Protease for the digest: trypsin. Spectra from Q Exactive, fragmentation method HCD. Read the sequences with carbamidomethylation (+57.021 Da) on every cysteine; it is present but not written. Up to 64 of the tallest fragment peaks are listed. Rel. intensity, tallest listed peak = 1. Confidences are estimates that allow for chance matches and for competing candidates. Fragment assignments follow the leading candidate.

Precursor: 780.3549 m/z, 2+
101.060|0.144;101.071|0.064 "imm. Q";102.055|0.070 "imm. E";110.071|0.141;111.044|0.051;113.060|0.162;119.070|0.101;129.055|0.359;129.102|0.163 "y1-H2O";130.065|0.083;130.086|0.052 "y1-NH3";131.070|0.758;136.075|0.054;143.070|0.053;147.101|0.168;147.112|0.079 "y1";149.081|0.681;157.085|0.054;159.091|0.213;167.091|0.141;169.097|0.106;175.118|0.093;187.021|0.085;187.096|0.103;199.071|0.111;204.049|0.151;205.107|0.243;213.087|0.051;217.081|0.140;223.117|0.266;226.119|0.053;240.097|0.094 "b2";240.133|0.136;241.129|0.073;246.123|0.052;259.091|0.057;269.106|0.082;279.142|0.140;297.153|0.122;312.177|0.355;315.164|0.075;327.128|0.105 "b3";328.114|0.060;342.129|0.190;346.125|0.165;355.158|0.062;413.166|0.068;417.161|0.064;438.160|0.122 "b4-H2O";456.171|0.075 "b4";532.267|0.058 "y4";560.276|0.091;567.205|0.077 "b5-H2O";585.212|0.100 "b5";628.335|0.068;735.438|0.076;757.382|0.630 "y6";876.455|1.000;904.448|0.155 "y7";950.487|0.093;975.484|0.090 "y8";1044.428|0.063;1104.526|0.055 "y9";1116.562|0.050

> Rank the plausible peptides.
(pyro)-QQSEEAFPQEQQK, high

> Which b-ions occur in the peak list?
b2, b3, b4 and b5.

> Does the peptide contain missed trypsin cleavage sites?
Zero.